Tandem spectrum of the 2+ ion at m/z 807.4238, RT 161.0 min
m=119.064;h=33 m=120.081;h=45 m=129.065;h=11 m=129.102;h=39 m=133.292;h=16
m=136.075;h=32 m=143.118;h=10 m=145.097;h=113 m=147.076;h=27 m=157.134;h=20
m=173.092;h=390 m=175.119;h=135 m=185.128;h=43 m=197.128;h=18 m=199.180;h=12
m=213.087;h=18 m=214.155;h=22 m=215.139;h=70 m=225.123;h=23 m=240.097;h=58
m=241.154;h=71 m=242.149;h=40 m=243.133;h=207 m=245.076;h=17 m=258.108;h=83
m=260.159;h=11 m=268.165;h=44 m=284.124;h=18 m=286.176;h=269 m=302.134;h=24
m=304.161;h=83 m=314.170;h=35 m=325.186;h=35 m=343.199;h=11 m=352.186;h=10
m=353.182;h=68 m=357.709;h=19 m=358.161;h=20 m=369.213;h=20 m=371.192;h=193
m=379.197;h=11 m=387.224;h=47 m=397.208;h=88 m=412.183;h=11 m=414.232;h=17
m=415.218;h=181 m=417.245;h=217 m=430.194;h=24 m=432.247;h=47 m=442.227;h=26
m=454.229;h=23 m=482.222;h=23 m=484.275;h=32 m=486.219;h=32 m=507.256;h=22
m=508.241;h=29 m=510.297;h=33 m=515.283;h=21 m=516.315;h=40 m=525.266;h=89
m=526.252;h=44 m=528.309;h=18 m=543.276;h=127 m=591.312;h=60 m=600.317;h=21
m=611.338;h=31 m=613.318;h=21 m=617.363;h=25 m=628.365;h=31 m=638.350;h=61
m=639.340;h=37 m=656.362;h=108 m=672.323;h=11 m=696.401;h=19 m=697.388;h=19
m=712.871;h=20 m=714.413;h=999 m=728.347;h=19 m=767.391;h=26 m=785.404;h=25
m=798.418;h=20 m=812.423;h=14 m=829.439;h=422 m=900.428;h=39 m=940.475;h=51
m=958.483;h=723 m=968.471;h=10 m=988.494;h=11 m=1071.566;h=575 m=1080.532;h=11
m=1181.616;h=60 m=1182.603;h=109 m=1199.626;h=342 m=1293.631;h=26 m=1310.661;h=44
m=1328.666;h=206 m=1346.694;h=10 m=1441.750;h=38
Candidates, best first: {"TALEQLEDPTVLER": "99%"}
Mods: none; Error: +1.4 ppm; Backbone bonds with an ion: 12 of 13; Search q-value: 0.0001; Residues the ladder does not order: T1-A2
Peak assignments: 175.119 [y1], 304.161 [y2], 417.245 [y3], 516.315 [y4], 617.363 [y5], 714.413 [y6], 829.439 [y7], 958.483 [y8], 1071.566 [y9], 1199.626 [y10], 600.317 [y10++], 1328.666 [y11], 1441.750 [y12], 173.092 [b2], 286.176 [b3], 415.218 [b4], 543.276 [b5], 656.362 [b6], 785.404 [b7], 900.428 [b8], 696.401 [y6-H2O], 697.388 [y6-NH3], 940.475 [y8-H2O], 1181.616 [y10-H2O], 1182.603 [y10-NH3], 591.312 [y10-H2O++], 712.871 [y12-NH3++], 268.165 [b3-H2O], 397.208 [b4-H2O], 525.266 [b5-H2O], 526.252 [b5-NH3], 638.350 [b6-H2O], 639.340 [b6-NH3], 767.391 [b7-H2O], 145.097 [a2], 387.224 [a4], 515.283 [a5], 628.365 [a6], 798.418 [precursor-H2O++], 157.134 [int(AL-CO)], 185.128 [int(AL)], 213.087 [int(DP)], 214.155 [int(QL-CO)], 215.139 [int(LE-CO)], 225.123 [int(LE-H2O)], 240.097 [int(EQ-H2O)], 242.149 [int(QL)], 243.133 [int(LE)], 245.076 [int(ED)], 258.108 [int(EQ)], 314.170 [int(ALE)], 353.182 [int(LEQ-H2O)], 358.161 [int(LED)], 371.192 [int(LEQ)], 442.227 [int(ALEQ)], 484.275 [int(LEQL)], 486.219 [int(QLED)]

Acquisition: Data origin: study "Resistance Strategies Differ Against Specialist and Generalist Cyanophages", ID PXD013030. Recorded for this sample: organism: Synechococcus; treatment: cyanophage infection. For digestion, trypsin was used. Spectra were recorded on Q Exactive using HCD fragmentation.